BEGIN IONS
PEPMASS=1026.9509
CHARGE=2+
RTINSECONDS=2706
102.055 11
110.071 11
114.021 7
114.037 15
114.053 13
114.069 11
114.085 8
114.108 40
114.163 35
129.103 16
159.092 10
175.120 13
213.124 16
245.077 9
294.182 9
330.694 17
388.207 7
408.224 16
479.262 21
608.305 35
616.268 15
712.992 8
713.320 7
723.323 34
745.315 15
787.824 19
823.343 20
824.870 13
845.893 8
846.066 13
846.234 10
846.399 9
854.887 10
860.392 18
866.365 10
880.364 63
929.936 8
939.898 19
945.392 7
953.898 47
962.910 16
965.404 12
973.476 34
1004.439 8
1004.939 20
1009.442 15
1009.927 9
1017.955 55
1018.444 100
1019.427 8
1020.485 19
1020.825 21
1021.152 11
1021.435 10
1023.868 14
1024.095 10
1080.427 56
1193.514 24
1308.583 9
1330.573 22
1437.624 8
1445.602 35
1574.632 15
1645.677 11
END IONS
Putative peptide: TNERDEGYDLHDEANFK 99%
Mods: none | Molecular formula: C86H125N25O34 | Precursor error: +2.5 ppm | Observed mass: 2051.887 Da
Peak labels: precursor-NH3^2 1018.444; b15^2 880.364; b9 1080.427; precursor-H2O^2 1017.955; b16^2 953.898; y5 608.305; b12 1445.602; y8 973.476; b10 1193.514; b11 1330.573; y4 479.262; b14^2 823.343; b13^2 787.824; y7 860.392; y1-H2O 129.103; y3 408.224; b6 745.315; b5 616.268; b13 1574.632; b8 965.404; imm. H 110.071; b14 1645.677; imm. E 102.055; y14^2 854.887; y2 294.182; int DE 245.077; y11 1308.583; y12 1437.624; b16-NH3^2 945.392

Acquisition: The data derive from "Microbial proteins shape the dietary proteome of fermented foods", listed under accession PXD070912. Experimental condition: material: tempeh; extract: SDS lysate, S-Trap tryptic peptides. The peptides come from proteins digested with trypsin. MS instrument: Orbitrap Exploris 480 | fragmentation: HCD.